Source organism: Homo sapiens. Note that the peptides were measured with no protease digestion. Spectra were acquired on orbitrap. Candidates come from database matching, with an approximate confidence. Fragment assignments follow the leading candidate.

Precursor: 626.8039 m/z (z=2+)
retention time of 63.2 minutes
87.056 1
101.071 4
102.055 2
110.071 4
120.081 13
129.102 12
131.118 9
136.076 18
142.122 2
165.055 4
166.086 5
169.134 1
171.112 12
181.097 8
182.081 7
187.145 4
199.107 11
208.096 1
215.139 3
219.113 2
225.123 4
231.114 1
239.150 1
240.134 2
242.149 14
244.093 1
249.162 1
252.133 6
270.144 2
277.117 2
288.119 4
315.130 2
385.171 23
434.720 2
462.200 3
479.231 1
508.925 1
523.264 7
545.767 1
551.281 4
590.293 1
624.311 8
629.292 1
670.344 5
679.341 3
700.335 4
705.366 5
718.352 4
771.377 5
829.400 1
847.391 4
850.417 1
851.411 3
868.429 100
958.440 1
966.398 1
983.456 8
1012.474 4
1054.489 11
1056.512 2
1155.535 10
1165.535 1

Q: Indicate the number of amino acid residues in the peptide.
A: 12 residues in total.

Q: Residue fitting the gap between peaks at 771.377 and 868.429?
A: The spacing comes out at 97.052. That corresponds to proline (P), residue mass 97.053.

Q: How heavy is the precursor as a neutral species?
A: The calculation (m/z − 1.00728) × 2 returns 1251.593 Da.

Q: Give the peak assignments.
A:
y1: 182.081
y5: 523.264
y6: 624.311
y7: 771.377
y8: 868.429
y8++: 434.720
y9: 983.456
y10: 1054.489
y11: 1155.535
b2: 199.107
b3: 270.144
b4: 385.171
b6: 629.292
y8-H2O: 850.417
b2-H2O: 181.097
b3-H2O: 252.133
a2: 171.112
a3: 242.149
int(TAD): 288.119
imm F: 120.081
imm Y: 136.076

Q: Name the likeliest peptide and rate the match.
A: PTADPFTGAGRY
Conf.: confident

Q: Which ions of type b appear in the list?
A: b2, b3, b4 and b6.

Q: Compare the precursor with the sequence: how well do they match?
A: From the calculated m/z, 626.8015, an error of +3.9 ppm follows.